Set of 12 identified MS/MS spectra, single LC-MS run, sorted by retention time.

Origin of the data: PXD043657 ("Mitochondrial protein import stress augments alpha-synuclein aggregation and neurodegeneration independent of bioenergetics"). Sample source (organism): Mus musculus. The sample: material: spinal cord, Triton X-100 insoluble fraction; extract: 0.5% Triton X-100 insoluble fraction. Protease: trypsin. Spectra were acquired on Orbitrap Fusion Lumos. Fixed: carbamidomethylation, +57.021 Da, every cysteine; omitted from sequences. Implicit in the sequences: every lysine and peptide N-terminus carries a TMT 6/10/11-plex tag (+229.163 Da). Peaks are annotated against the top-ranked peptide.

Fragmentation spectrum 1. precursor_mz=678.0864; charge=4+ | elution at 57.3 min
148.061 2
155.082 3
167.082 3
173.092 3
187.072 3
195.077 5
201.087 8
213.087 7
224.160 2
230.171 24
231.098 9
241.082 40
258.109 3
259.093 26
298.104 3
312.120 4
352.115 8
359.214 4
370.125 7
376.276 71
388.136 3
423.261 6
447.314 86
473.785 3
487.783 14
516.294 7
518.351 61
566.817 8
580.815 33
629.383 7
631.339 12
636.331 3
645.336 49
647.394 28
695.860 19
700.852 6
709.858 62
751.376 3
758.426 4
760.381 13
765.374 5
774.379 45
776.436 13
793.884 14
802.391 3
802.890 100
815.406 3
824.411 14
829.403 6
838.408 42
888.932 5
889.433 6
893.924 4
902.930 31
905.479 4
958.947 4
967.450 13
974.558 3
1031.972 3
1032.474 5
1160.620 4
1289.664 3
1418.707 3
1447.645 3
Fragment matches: 173.092 is internal AE-CO, 187.072 is internal EG, 201.087 is internal AE, 224.160 is y2++, 230.171 is cleaved tag, 231.098 is internal EE-CO, 241.082 is internal EE-H2O, 258.109 is internal EGA, 259.093 is internal EE, 359.214 is b1+, 370.125 is internal EEE-H2O, 376.276 is y1+, 388.136 is internal EEE, 423.261 is b3++, 447.314 is y2+, 487.783 is b4++, 516.294 is b5++, 518.351 is y3+, 580.815 is b6++, 629.383 is y4-H2O+, 636.331 is b7-H2O++, 645.336 is b7++, 647.394 is y4+, 700.852 is b8-H2O++, 709.858 is b8++, 758.426 is y5-H2O+, 765.374 is b9-H2O++, 774.379 is b9++, 776.436 is y5+, 793.884 is b10-H2O++, 802.890 is b10++, 829.403 is b11-H2O++, 838.408 is b11++, 893.924 is b12-H2O++, 902.930 is b12++, 905.479 is y6+, 967.450 is b13++, 974.558 is b4+, 1031.972 is b14++, 1032.474 is b14++ M+1, 1160.620 is b6+, 1289.664 is b7+, 1418.707 is b8+
Possible identities: {"EKEEGEEEEGAEEEEAAK": "99%"}
Calculated mass: 2708.3121 Da
Intensity explained: 87%
Protein: Neurofilament light polypeptide (Nefl, P08551)

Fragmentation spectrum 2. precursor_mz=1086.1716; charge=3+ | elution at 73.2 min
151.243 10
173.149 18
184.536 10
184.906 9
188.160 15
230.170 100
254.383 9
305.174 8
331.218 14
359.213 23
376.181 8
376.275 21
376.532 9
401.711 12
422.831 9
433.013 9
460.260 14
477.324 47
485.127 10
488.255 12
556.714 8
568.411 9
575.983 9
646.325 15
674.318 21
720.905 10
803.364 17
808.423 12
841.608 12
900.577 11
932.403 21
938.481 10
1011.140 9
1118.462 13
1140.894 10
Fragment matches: 230.170 is cleaved tag, 331.218 is a1+, 359.213 is b1+, 376.275 is y1+, 460.260 is a2+, 477.324 is y2+, 488.255 is b2+, 646.325 is a4+, 674.318 is b4+, 803.364 is b5+, 808.423 is y5+, 932.403 is b6+, 1118.462 is b8+
Possible identities: {"EEGEEEEGAEEEEAAKDESEDTK": "90%"}
Calculated mass: 3255.4883 Da
Intensity explained: 60%
Protein: Neurofilament light polypeptide (Nefl, P08551)

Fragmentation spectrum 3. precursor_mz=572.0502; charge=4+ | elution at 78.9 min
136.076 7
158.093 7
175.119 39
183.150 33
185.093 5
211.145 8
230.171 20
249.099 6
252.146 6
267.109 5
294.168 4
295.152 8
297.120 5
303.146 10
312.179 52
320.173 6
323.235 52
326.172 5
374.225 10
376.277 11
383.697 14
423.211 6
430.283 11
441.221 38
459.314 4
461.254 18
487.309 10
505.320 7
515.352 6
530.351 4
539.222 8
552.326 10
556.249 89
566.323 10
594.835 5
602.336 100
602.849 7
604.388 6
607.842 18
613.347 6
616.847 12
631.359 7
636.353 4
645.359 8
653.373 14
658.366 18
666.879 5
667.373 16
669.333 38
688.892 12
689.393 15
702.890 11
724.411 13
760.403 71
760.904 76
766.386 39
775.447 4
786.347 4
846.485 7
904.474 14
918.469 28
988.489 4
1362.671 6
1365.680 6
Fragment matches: 136.076 is imm. Y, 158.093 is y1-NH3+, 175.119 is y1+, 183.150 is internal PL-CO, 211.145 is internal PL, 230.171 is cleaved tag, 249.099 is internal EH-H2O, 267.109 is internal EH, 294.168 is y2-H2O+, 295.152 is y2-NH3+, 312.179 is y2+, 320.173 is internal YR, 326.172 is internal DPI, 374.225 is b2+, 383.697 is y6++, 423.211 is y11+++, 441.221 is y3+, 459.314 is a3+, 461.254 is b6++, 487.309 is b3+, 539.222 is y4-NH3+, 556.249 is y4+, 566.323 is b8++, 602.336 is b4+, 607.842 is b9-H2O++, 616.847 is b9++, 658.366 is b10-H2O++, 667.373 is b10++, 669.333 is y5+, 702.890 is b11++, 760.403 is b12++, 760.904 is b12++ M+1, 766.386 is y6+, 904.474 is b6-NH3+
Possible identities: {"GSLDYRPLTTADPIDEHR": "99%"}
Calculated mass: 2284.1651 Da
Intensity explained: 74%
Protein: Kinesin-like protein KIF2A (Kif2a, P28740)

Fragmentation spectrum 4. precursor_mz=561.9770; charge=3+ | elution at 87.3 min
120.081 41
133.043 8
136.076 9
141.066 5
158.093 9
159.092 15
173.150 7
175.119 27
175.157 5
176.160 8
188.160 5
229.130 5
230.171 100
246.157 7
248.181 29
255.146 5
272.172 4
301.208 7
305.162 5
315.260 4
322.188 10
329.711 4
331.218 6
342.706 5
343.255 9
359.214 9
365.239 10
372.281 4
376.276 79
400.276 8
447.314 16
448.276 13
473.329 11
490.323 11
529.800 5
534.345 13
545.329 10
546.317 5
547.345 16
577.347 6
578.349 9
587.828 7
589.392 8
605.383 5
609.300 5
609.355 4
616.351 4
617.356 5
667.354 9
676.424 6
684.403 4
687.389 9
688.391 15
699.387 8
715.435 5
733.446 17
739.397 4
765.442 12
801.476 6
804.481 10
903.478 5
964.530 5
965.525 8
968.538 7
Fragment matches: 120.081 is imm. F, 133.043 is imm. C(cam), 230.171 is cleaved tag, 315.260 is a1+, 343.255 is b1+, 376.276 is y1+, 447.314 is y2+, 490.323 is b2+, 534.345 is y3+, 589.392 is b3+, 605.383 is y4+, 676.424 is b4+, 715.435 is b5-H2O+, 733.446 is b5+, 804.481 is b6+
Possible identities: {"LFVSGACDASAK": "99%"}
Calculated mass: 1682.9067 Da
Intensity explained: 45%
Protein: Guanine nucleotide-binding protein G(I)/G(S)/G(T) subunit beta-1 (Gnb1, P62874)

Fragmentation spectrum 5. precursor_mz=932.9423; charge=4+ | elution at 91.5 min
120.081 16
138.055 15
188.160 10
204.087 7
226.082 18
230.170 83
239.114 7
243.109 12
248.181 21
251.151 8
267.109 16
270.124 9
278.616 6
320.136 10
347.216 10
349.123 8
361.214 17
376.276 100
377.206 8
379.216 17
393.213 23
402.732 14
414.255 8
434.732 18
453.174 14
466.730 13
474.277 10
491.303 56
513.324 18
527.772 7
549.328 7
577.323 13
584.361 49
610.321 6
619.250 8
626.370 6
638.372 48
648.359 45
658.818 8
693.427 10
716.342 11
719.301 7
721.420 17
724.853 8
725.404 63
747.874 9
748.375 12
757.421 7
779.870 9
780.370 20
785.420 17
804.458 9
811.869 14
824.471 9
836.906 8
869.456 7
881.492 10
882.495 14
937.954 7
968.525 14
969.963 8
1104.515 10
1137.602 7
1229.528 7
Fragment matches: 120.081 is imm. F, 230.170 is cleaved tag, 239.114 is internal HE-CO, 243.109 is internal NQ, 251.151 is internal IH, 267.109 is internal HE, 376.276 is y1+, 377.206 is b1+, 393.213 is b5++, 414.255 is b2-CH4SO+, 453.174 is internal HEAD, 466.730 is b6++, 474.277 is y2-NH3+, 491.303 is y2+, 513.324 is b3-CH4SO+, 549.328 is a3+, 577.323 is b3+, 584.361 is b4-CH4SO+, 638.372 is y3+, 648.359 is b4+, 721.420 is b5-CH4SO+, 725.404 is y4+, 757.421 is a5+, 785.420 is b5+, 811.869 is b11++, 824.471 is y5+, 881.492 is y6+, 968.525 is y7+
Possible identities: {"M[+15.9949]TVAHM[+15.9949]WFDNQIHEADTTENQSGVSFDK": "90%"}
Calculated mass: 3727.7289 Da
Intensity explained: 65%
Protein: Sodium/potassium-transporting ATPase subunit alpha-1 (Atp1a1, Q8VDN2)

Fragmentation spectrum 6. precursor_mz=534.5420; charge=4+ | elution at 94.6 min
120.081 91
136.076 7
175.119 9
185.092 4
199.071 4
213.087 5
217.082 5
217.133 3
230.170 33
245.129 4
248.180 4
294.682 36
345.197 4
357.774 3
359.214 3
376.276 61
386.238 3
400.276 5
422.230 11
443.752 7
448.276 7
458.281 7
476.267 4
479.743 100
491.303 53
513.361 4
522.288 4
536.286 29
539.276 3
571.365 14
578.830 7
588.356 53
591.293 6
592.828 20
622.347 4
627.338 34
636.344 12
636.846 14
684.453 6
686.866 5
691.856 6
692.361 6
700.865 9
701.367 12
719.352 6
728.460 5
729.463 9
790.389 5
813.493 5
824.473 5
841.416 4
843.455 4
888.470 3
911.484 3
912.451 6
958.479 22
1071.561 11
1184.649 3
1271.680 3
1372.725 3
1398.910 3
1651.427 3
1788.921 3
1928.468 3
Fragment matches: 120.081 is imm. F, 185.092 is internal PD-CO, 199.071 is internal SE-H2O, 213.087 is internal PD, 217.082 is internal SE, 217.133 is internal FP-CO, 230.170 is cleaved tag, 245.129 is internal FP, 294.682 is y3++, 345.197 is b1+, 359.214 is y4-H2O++, 376.276 is y1+, 422.230 is b5++, 479.743 is b6++, 491.303 is y2+, 536.286 is b7++, 588.356 is y3+, 592.828 is b8++, 627.338 is b9-H2O++, 636.344 is b9++, 636.846 is b9++ M+1, 691.856 is b10-H2O++, 692.361 is b10-H2O++ M+1, 700.865 is b10++, 701.367 is b10++ M+1, 843.455 is b5+, 958.479 is b6+, 1071.561 is b7+, 1184.649 is b8+, 1271.680 is b9+
Possible identities: {"DRINDDLISEFPDK": "98%"}
Calculated mass: 2134.1312 Da
Intensity explained: 79%
Protein: Disks large homolog 2 (Dlg2, Q91XM9)

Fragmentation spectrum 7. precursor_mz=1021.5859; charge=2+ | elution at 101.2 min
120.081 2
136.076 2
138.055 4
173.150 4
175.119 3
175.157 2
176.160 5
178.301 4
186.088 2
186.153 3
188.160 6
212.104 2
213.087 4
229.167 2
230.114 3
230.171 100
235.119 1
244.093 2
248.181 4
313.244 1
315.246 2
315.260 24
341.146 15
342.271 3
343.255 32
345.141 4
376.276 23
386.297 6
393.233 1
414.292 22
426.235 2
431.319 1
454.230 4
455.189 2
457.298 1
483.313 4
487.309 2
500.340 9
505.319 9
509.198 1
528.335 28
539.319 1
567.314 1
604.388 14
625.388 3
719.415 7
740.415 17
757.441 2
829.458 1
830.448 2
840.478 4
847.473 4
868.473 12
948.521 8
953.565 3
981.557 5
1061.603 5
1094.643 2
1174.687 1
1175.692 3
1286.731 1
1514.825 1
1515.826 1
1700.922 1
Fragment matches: 186.088 is internal AN, 212.104 is internal NP, 213.087 is internal PD, 230.114 is internal TQ, 230.171 is cleaved tag, 244.093 is internal DQ, 315.260 is a1+, 341.146 is internal PDQ, 343.255 is b1+, 345.141 is internal TQD, 376.276 is y1+, 386.297 is a2+, 414.292 is b2+, 454.230 is internal PDQL, 455.189 is internal NPDQ, 487.309 is y2-H2O+, 500.340 is a3+, 505.319 is y2+, 528.335 is b3+, 567.314 is internal PDQLL, 604.388 is y3+, 625.388 is b4+, 719.415 is y4+, 740.415 is b5+, 829.458 is y5-H2O+, 830.448 is y5-NH3+, 840.478 is a6+, 847.473 is y5+, 868.473 is b6+, 948.521 is y6+, 953.565 is a7+, 981.557 is b7+, 1061.603 is y7+, 1094.643 is b8+, 1174.687 is y8+, 1514.825 is y11+, 1515.826 is y11+ M+1
Possible identities: {"IANPDQLLTQDVEK": "99%"}
Calculated mass: 2041.1461 Da
Intensity explained: 85%
Protein: ATP-binding cassette sub-family D member 3 (Abcd3, P55096)

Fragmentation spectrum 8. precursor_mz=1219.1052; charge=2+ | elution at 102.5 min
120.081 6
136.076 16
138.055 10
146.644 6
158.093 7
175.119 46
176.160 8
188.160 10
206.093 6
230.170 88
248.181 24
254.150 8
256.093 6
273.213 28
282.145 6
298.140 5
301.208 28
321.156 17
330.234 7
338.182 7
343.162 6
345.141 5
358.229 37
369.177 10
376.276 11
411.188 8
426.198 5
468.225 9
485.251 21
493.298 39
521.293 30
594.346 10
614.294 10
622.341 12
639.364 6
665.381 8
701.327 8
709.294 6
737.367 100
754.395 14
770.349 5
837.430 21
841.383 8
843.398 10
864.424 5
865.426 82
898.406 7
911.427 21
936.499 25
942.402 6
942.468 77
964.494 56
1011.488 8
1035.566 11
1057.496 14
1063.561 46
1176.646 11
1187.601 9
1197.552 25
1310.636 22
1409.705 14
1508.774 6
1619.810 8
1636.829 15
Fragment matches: 120.081 is imm. F, 136.076 is imm. Y, 158.093 is y1-NH3+, 175.119 is y1+, 230.170 is cleaved tag, 273.213 is a1+, 301.208 is b1+, 321.156 is y2-NH3+, 330.234 is a2+, 338.182 is y2+, 343.162 is internal DQV, 345.141 is internal TDQ, 358.229 is b2+, 468.225 is y3-NH3+, 485.251 is y3+, 493.298 is a3+, 521.293 is b3+, 594.346 is a4+, 614.294 is y4+, 622.341 is b4+, 701.327 is y5+, 737.367 is b5+, 837.430 is a6+, 843.398 is y7+, 865.426 is b6+, 936.499 is a7+, 942.468 is y8+, 964.494 is b7+, 1035.566 is a8+, 1057.496 is y9+, 1063.561 is b8+, 1176.646 is b9+, 1197.552 is y11-CH4SO+, 1310.636 is y12-CH4SO+, 1409.705 is y13-CH4SO+, 1508.774 is y14-CH4SO+, 1636.829 is y15-CH4SO+
Possible identities: {"AGYTDQVVIGM[+15.9949]DVAASEFYR": "99%"}
Calculated mass: 2436.1834 Da
Intensity explained: 81%
Protein: Alpha-enolase (Eno1, P17182)

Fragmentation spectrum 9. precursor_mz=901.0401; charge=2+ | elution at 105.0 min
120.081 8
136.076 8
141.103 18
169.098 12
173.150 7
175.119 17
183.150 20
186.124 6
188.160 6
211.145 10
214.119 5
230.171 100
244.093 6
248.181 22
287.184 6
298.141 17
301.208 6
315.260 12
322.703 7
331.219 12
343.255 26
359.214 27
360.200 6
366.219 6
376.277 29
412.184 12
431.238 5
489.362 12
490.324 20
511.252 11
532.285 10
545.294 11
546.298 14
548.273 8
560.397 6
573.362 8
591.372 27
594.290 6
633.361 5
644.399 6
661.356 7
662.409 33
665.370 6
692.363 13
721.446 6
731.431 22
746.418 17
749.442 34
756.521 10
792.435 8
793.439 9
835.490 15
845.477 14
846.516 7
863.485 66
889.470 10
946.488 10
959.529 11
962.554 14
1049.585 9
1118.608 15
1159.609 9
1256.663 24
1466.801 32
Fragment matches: 230.171 is cleaved tag, 301.208 is b1+, 376.277 is y1+, 489.362 is y2+, 548.273 is b3+, 560.397 is y3+, 633.361 is a4+, 661.356 is b4+, 756.521 is y5+, 889.470 is b6+, 946.488 is b7+
Possible identities: {"ASCLLDGVPVALK": "90%"}
Calculated mass: 1800.0585 Da
Intensity explained: 21%

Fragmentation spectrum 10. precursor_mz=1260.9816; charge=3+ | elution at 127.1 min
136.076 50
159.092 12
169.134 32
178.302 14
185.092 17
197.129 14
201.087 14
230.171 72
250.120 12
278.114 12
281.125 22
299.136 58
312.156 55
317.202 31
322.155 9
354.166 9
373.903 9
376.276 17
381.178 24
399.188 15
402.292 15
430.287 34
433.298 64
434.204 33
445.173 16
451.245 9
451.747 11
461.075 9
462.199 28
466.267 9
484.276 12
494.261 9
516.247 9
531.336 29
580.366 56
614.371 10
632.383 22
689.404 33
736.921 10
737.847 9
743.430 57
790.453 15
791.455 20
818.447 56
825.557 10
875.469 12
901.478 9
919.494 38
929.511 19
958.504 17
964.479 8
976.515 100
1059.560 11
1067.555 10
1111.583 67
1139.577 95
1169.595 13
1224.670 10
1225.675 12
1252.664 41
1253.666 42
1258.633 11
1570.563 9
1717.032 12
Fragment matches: 136.076 is imm. Y, 159.092 is imm. W, 169.134 is internal PV-CO, 185.092 is internal PS, 197.129 is internal PV, 201.087 is internal AE, 230.171 is cleaved tag, 250.120 is internal NY-CO, 278.114 is internal NY, 281.125 is internal PSN-H2O, 299.136 is internal PSN, 312.156 is internal PVD, 317.202 is b1+, 376.276 is y1+, 399.188 is internal PVDS, 402.292 is a2+, 430.287 is b2+, 433.298 is y2+, 445.173 is internal EEW, 462.199 is internal PSNY, 531.336 is b3+, 580.366 is y3+, 614.371 is b4-H2O+, 632.383 is b4+, 689.404 is b5+, 743.430 is y4+, 790.453 is a6+, 818.447 is b6+, 901.478 is b7-H2O+, 919.494 is b7+, 929.511 is y5+, 958.504 is b8-H2O+, 976.515 is b8+, 1111.583 is a9+, 1139.577 is b9+, 1169.595 is y7-H2O+, 1224.670 is a10+, 1225.675 is a10+ M+1, 1252.664 is b10+, 1253.666 is b10+ M+1, 1258.633 is y8+
Possible identities: {"SLTTGETGYIPSNYVAPVDSIQAEEWYFGK": "99%"}
Calculated mass: 3779.8976 Da
Intensity explained: 83%
Protein: Tyrosine-protein kinase Fyn (Fyn, P39688)

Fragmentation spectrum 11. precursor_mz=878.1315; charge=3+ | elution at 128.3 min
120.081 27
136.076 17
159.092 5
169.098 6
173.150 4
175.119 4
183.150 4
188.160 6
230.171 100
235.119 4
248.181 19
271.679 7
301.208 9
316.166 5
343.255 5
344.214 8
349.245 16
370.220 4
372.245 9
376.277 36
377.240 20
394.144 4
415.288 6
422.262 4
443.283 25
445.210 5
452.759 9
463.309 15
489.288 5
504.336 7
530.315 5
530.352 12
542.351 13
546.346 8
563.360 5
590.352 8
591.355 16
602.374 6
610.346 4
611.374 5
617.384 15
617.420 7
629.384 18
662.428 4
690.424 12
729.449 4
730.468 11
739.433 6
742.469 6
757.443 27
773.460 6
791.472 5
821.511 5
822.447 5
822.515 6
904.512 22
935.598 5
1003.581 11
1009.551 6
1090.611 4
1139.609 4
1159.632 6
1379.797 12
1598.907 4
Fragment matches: 120.081 is imm. F, 230.171 is cleaved tag, 344.214 is b1+, 376.277 is y1+, 415.288 is a2+, 443.283 is b2+, 463.309 is y2+, 542.351 is b3+, 546.346 is y3-CH4SO+, 610.346 is y3+, 611.374 is b4-H2O+, 617.384 is y4-CH4SO+, 629.384 is b4+, 729.449 is a5+, 730.468 is y5-CH4SO+, 739.433 is b5-H2O+, 757.443 is b5+, 904.512 is b6+, 1003.581 is b7+, 1090.611 is b8+, 1159.632 is b9-H2O+
Possible identities: {"NVVSQFVSSMSASADVLAM[+15.9949]SK": "95%"}
Calculated mass: 2631.3654 Da
Intensity explained: 54%
Protein: Cytochrome b-c1 complex subunit Rieske, mitochondrial (Uqcrfs1, Q9CR68)

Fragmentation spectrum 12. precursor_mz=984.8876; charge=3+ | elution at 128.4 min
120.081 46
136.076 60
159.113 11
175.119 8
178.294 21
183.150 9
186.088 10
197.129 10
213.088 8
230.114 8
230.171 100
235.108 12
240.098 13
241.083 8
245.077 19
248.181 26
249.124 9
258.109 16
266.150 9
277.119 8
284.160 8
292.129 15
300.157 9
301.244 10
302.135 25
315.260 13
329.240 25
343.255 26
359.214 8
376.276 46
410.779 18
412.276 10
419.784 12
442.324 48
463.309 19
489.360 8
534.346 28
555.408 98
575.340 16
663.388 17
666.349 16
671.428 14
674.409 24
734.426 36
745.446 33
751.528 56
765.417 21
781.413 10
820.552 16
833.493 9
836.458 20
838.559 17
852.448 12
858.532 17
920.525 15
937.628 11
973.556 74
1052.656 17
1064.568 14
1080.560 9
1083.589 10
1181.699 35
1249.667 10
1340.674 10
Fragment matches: 136.076 is imm. Y, 186.088 is internal GQ, 197.129 is internal PV, 230.171 is cleaved tag, 245.077 is internal DE, 266.150 is internal PVS-H2O, 284.160 is internal PVS, 292.129 is internal YQ, 300.157 is internal VAE, 301.244 is a1+, 302.135 is internal SVD, 329.240 is b1+, 376.276 is y1+, 442.324 is b2+, 463.309 is y2+, 534.346 is y3+, 555.408 is b3+, 663.388 is y4+, 734.426 is y5+, 751.528 is b5+, 820.552 is b6-H2O+, 833.493 is y6+, 838.559 is b6+, 920.525 is y7+, 937.628 is b7+, 1052.656 is b8+, 1083.589 is y8+, 1181.699 is b9+
Possible identities: {"VILPVSVDEYQVGQLYSVAEASK": "99%"}
Calculated mass: 2951.6261 Da
Intensity explained: 57%
Protein: Phosphatidylinositol transfer protein alpha isoform (Pitpna, P53810)